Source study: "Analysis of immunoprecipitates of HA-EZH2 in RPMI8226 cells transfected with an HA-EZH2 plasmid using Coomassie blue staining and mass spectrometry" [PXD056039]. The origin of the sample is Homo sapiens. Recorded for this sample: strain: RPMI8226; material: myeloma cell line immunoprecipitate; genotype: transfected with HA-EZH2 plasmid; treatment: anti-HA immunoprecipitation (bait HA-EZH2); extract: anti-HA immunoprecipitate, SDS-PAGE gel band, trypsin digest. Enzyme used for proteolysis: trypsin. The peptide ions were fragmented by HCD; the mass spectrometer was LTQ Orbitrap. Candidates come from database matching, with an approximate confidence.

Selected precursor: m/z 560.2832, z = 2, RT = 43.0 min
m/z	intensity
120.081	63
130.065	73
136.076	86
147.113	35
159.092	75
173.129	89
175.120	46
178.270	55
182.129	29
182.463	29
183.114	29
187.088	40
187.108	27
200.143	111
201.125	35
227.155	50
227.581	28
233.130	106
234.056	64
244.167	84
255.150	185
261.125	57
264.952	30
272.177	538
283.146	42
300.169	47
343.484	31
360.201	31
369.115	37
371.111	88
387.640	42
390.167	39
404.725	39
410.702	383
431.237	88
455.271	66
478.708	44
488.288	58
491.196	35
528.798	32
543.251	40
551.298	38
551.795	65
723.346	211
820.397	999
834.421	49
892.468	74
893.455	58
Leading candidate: WLPYEAGQR
P(correct): 0.99
Elemental formula: C52H74N14O14 | Calculated monoisotopic mass: 1118.5509 Da | From protein: Desmoplakin (DSP, P15924) | Location: 2717-2725 | Observed mass: 1118.552 Da | Order not shown by the fragments: W1-L2, Y4-E5, G7-Q8
Ions assigned: y7 = 820.40, a2 = 272.18, y7++ = 410.70, y6 = 723.35, internal-PY-CO = 233.13, y4 = 431.24, immonium Y = 136.08, immonium W = 159.09, internal-PY = 261.13, b2 = 300.17, y1 = 175.12, y5-NH3 = 543.25, internal-PYE = 390.17, y3 = 360.20